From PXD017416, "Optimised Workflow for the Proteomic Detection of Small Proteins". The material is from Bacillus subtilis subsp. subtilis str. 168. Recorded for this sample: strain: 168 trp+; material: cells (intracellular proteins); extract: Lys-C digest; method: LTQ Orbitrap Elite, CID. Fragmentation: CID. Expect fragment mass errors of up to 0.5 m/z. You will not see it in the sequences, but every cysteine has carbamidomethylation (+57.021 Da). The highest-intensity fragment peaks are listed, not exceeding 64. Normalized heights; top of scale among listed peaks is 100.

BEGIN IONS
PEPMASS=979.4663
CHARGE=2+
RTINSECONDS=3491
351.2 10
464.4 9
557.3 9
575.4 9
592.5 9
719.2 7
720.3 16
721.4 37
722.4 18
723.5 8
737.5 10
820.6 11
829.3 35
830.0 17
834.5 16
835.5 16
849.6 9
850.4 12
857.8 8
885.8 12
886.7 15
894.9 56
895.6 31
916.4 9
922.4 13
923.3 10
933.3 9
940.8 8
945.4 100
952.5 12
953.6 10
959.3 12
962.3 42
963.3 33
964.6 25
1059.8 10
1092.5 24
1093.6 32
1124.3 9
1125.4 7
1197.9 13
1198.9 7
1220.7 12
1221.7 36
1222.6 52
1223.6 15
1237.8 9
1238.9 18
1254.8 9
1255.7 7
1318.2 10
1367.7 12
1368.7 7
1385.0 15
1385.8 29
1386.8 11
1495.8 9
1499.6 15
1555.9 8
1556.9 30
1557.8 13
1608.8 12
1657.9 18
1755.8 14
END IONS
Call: unassigned